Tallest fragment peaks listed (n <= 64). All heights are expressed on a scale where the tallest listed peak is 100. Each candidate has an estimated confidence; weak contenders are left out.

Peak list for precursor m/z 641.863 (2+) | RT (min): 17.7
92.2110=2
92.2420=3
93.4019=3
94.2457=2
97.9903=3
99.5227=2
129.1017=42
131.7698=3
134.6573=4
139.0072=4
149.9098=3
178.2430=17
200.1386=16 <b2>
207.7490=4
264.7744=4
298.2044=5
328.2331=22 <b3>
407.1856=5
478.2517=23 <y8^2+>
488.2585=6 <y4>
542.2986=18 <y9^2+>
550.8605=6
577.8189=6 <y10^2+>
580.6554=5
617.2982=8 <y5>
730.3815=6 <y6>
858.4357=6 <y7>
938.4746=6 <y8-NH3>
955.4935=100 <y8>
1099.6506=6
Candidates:
1. KAKPQIEANQR (0.99)
Chemical formula: C54H95N19O17 | Share of listed intensity explained: 64% | Observed mass: 1281.711 Da

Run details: Taxon: Prevotella intermedia ATCC 25611 = DSM 20706. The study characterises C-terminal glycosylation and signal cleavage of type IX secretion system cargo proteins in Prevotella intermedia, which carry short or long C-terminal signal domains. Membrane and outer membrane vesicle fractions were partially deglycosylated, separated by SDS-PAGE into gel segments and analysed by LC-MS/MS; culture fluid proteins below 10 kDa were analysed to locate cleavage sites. Experimental condition: strain: ATCC 25611; medium: brain-heart infusion and tryptic soy broth with hemin, vitamin K and cysteine; time: 24 h growth. Digestion was done with trypsin. Fragment spectra were generated by HCD and measured on Orbitrap Fusion Lumos.